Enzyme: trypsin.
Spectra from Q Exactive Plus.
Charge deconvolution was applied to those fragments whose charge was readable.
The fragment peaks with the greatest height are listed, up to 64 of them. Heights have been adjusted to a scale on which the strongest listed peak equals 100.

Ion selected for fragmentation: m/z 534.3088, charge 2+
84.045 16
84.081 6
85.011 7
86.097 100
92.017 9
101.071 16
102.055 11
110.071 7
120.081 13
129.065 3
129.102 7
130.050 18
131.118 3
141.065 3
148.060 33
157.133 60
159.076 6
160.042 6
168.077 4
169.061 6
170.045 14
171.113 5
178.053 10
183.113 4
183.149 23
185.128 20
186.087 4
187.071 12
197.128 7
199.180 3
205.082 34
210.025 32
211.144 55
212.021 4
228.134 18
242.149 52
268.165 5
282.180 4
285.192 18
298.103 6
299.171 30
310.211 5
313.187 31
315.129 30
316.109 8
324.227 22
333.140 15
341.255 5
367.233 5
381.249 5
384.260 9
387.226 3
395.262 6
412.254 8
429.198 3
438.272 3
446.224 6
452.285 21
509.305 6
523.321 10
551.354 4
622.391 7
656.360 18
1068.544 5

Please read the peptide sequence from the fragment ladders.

Precursor neutral mass is 1066.603 Da (m/z 534.3088, charge state 2+).

With water plus a proton (19.018) as the starting point, the y ladder from the C-terminus reads:
y1 148.060: +129.042 = E
y2 205.082: +57.022 = G
y3 333.140: +128.058 = Q
y4 446.224: +113.084 = L/I
y6 656.360: +210.136 = a gap that may be L/I + P (this step gives no order)
Subtracting the last y ion from MH+: 411.25 = a gap, not read here

The b-ion series, read from the N-terminus, with a start of 1.007 (one proton):
b2 185.128: +184.121 = a gap that may be A + L/I (this step gives no order)
b3 242.149: +57.021 = G
b4 313.187: +71.038 = A
b5 412.254: +99.067 = V
b6 509.305: +97.051 = P
b7 622.391: +113.086 = L/I

Sequence with mass gaps: <gap 184.121>GAVPLLQGE. Leu and Ile weigh the same, so both are written L.

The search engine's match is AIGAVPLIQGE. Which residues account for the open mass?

184.121 = AI (calculated 184.121)
Calculated mass 1066.602 Da; observed 1066.603 Da.

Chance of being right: 99%
Peaks accounted for: 86.097 = immonium L/I, 157.133 = a2, 211.144 = int PL, 242.149 = b3, 205.082 = y2, 148.060 = y1, 313.187 = b4, 315.129 = y3-H2O, 299.171 = int IQG, 183.149 = int PL-CO, 324.227 = int PLI, 452.285 = int PLIQ, 185.128 = b2, 130.050 = y1-H2O, 656.360 = y6, 228.134 = int GAV, 285.192 = a4, 84.045 = immonium E-H2O, 101.071 = immonium Q, 333.140 = y3, 187.071 = y2-H2O, 102.055 = immonium E, 384.260 = a5, 412.254 = b5, 197.128 = int VP, 622.391 = b7, 509.305 = b6, 446.224 = y4, 381.249 = int AVPL, 171.113 = int IG, 310.211 = int VPL, 268.165 = int AVP, 186.087 = int QG, 129.065 = int GA, 429.198 = y4-NH3